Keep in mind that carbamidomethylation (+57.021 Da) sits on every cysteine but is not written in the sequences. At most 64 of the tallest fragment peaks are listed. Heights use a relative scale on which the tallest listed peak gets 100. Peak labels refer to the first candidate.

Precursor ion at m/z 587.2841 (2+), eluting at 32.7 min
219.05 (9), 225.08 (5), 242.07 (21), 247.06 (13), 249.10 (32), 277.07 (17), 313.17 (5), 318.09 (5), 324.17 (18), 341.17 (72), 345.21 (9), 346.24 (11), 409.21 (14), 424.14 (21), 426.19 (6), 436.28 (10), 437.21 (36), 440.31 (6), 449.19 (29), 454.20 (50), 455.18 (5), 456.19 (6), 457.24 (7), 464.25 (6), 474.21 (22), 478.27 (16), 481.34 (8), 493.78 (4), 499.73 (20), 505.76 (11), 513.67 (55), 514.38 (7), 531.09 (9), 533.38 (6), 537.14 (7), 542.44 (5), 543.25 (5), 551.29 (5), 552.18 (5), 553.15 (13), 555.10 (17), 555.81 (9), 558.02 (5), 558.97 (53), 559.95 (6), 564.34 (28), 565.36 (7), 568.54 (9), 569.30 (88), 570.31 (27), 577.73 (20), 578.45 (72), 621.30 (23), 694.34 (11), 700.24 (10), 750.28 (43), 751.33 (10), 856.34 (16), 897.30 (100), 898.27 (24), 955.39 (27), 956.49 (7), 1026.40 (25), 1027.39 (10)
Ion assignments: 219.05 (y2); 318.09 (y3); 474.21 (y4); 621.30 (y5); 750.28 (y6); 897.30 (y7); 449.19 (y7^2); 505.76 (y8^2); 277.07 (b2); 424.14 (b3); 553.15 (b4); 700.24 (b5); 856.34 (b6); 955.39 (b7); 478.27 (b7^2); 1026.40 (b8); 513.67 (b8^2); 456.19 (y4-18); 457.24 (y4-17); 249.10 (a2); 578.45 (p-18^2); 751.33 (y6 isotope); 898.27 (y7 isotope); 956.49 (b7 isotope); 1027.39 (b8 isotope)
Interpretation: YIM(ox)EFRVAE (prob. 0.99)
Intensity explained: 49%
Measured neutral mass: 1172.554 Da
Cleavage: one end was not made by the enzyme

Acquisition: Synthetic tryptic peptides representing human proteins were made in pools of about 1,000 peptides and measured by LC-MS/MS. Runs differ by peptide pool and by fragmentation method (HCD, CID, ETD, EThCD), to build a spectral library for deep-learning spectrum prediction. Acquisition: CID on Orbitrap Fusion ETD. Fragment m/z values are accurate only to about 0.5. No biological sample was used; the peptides were synthesised.